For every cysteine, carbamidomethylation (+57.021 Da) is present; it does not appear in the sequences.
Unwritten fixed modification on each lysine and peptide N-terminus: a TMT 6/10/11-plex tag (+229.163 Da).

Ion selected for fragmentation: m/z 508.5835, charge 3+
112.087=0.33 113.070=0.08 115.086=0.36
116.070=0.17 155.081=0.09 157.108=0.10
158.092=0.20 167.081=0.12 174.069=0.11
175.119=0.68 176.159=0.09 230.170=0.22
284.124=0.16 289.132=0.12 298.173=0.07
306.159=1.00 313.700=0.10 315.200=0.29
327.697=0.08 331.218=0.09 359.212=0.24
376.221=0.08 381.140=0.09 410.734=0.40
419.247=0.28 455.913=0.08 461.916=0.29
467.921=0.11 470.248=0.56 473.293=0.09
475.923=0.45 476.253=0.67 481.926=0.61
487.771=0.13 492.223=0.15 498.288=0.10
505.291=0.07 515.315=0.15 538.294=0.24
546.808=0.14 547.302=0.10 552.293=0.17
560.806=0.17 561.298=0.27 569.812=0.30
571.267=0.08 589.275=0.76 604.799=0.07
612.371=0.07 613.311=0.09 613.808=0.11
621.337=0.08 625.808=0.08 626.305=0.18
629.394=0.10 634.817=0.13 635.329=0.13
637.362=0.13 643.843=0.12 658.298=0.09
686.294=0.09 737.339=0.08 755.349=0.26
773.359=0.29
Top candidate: ERRPS[Phospho]PGEMR (99%)
Modified residues: phosphorylation on S5; Molecular formula: C56[13C]4H104N20[15N]O21PS; Calculated monoisotopic mass: 1522.7279 Da; Explained intensity: 48%; Bond coverage: 6 of 9; Species: Homo sapiens; Residues whose order the peaks leave open: R3-S5, G7-E8
Annotated peaks:
112.087=0.33(R-NH3 immonium) 113.070=0.08(?) 115.086=0.36(?)
116.070=0.17(?) 155.081=0.09(?) 157.108=0.10(y1-H2O)
158.092=0.20(y1-NH3) 167.081=0.12(?) 174.069=0.11(?)
175.119=0.68(y1) 176.159=0.09(?) 230.170=0.22(intact tag)
284.124=0.16(internal PGE) 289.132=0.12(y2-NH3) 298.173=0.07(?)
306.159=1.00(y2) 313.700=0.10(?) 315.200=0.29(?)
327.697=0.08(b3-NH3++) 331.218=0.09(a1) 359.212=0.24(b1)
376.221=0.08(b4-NH3++) 381.140=0.09(?) 410.734=0.40(?)
419.247=0.28(b5-H3PO4++) 455.913=0.08(?) 461.916=0.29(?)
467.921=0.11(?) 470.248=0.56(?) 473.293=0.09(?)
475.923=0.45(parent-H3PO4+++) 476.253=0.67(parent-H3PO4+++ isotope) 481.926=0.61(?)
487.771=0.13(?) 492.223=0.15(y4) 498.288=0.10(b2-NH3)
505.291=0.07(?) 515.315=0.15(b2) 538.294=0.24(?)
546.808=0.14(?) 547.302=0.10(?) 552.293=0.17(?)
560.806=0.17(b8-H3PO4++) 561.298=0.27(?) 569.812=0.30(?)
571.267=0.08(y5-H2O) 589.275=0.76(y5) 604.799=0.07(?)
612.371=0.07(?) 613.311=0.09(?) 613.808=0.11(?)
621.337=0.08(?) 625.808=0.08(?) 626.305=0.18(?)
629.394=0.10(?) 634.817=0.13(?) 635.329=0.13(?)
637.362=0.13(?) 643.843=0.12(?) 658.298=0.09(y6-H3PO4)
686.294=0.09(?) 737.339=0.08(?) 755.349=0.26(y7-H3PO4)
773.359=0.29(?)

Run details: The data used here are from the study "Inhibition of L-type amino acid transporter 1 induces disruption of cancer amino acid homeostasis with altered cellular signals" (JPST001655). Source organism: Homo sapiens. Sample conditions: material: biliary tract cancer cells; strain: KKU-100; time: 30 min; extract: Fe(III)-IMAC phosphopeptide enrichment. Cleaved with trypsin. Instrument: Q Exactive.